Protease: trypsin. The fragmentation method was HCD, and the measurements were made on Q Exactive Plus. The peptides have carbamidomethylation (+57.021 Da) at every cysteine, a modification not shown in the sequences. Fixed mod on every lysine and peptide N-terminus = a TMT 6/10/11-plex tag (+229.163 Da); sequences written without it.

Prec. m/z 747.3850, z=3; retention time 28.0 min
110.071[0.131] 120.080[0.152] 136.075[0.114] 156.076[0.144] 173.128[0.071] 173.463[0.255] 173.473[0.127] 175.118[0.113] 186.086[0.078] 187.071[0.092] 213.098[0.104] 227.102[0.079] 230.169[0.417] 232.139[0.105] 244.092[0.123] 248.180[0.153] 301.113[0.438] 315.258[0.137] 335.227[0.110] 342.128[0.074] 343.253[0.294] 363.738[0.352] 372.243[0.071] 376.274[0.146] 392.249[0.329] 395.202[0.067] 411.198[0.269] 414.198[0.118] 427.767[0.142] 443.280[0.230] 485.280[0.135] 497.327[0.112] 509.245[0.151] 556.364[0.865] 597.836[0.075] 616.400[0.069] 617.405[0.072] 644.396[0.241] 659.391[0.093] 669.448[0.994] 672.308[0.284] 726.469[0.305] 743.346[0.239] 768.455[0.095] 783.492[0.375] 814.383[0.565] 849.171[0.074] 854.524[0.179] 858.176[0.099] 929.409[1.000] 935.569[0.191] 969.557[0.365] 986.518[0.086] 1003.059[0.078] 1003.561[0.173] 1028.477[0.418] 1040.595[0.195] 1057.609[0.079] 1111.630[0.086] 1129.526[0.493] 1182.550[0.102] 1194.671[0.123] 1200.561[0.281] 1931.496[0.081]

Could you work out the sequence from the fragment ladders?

The 3+ precursor at m/z 747.3850 corresponds to a neutral mass of 2239.133 Da.

y-ion ladder, read starting at the C-terminus, from H2O plus a proton (19.018):
y1 175.118: +156.100 = R
y2 232.139: +57.021 = G
y3 395.202: +163.063 = Y
y4 509.245: +114.043 = N
y5 672.308: +163.063 = Y
y6 743.346: +71.038 = A
y7 814.383: +71.037 = A
y8 929.409: +115.026 = D
y9 1028.477: +99.068 = V
y10 1129.526: +101.049 = T
y11 1200.561: +71.035 = A
From: last y ion; to: whole peptide (MH+); difference: 1039.58 = a stretch of undetermined residues

b ions in order from the N-terminus, measured from a proton (1.007):
b2 372.243: +371.236 = tentatively A + A, after taking off the terminal +229.16
b3 443.280: +71.037 = A
b4 556.364: +113.084 = L/I
b5 669.448: +113.084 = L/I
b6 726.469: +57.021 = G
b7 783.492: +57.023 = G
b8 854.524: +71.032 = A
b9 969.557: +115.033 = D
b10 1040.595: +71.038 = A
b11 1111.630: +71.035 = A

These steps get as far as [371.236 Da]ALLGGADAATVDAAYNYGR, leaving the gaps open. Leu and Ile weigh the same, so both are written L.

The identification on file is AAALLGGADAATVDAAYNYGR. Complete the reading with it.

[+229.1629]-AA accounts for the 371.236 gap (calc. 371.237).
Calculated mass 2239.144 Da; observed 2239.133 Da.

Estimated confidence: 0.99
Peak labels:
175.118 y1
232.139 y2
395.202 y3
509.245 y4
672.308 y5
743.346 y6
814.383 y7
929.409 y8
1028.477 y9
1129.526 y10
1200.561 y11
372.243 b2
443.280 b3
556.364 b4
669.448 b5
726.469 b6
783.492 b7
854.524 b8
969.557 b9
1040.595 b10
1111.630 b11
1182.550 y11-H2O
1194.671 b12-H2O
186.086 internal GGA
187.071 internal AD
244.092 internal GAD
301.113 internal GGAD
136.075 imm Y
230.169 cleaved tag